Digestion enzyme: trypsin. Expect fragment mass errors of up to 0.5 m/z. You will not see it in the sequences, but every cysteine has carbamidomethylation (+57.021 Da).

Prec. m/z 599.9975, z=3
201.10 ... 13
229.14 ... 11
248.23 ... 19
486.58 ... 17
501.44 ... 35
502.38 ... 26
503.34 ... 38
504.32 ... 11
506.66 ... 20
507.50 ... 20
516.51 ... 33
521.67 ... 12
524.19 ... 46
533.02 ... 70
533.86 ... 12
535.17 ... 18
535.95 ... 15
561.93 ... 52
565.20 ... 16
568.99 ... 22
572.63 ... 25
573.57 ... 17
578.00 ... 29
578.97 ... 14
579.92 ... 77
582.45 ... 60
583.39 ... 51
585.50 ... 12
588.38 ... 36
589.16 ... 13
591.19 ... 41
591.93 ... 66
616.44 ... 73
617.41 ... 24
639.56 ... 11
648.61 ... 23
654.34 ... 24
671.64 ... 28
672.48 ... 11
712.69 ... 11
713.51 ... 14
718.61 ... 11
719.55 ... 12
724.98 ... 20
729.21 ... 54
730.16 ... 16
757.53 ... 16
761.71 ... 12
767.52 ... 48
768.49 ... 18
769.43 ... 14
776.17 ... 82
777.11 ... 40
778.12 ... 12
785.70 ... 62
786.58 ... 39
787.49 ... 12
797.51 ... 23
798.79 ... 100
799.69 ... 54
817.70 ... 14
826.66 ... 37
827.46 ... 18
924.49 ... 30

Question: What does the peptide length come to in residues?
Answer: 15 residues long.

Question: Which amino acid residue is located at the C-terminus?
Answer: Lysine [K].

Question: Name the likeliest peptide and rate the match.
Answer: DLLDKVLPHLYNETK
Estimated confidence: firm
Runners-up: none

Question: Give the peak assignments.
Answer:
  248.23 y2+
  654.34 y5+
  767.52 y6+
  501.44 y8++
  671.64 y11++
  729.21 y12++
  486.58 y12+++
  785.70 y13++
  524.19 y13+++
  561.93 y14+++
  229.14 b2+
  585.50 b5+
  797.51 b7+
  516.51 b9++
  776.17 b13++
  826.66 b14++
  201.10 a2+
  768.49 y6+ 13C

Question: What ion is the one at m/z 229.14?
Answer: That peak, m/z 229.14, is b2+: the first 2 residues (DL), charge 1+.

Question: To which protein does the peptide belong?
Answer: Cullin-associated NEDD8-dissociated protein 1 (CGI_10008933, K1PK85), residues 1046 to 1060; it is shared, with other genes numbering 2.

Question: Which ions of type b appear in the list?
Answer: b2, b5, b7, b9, b13 and b14.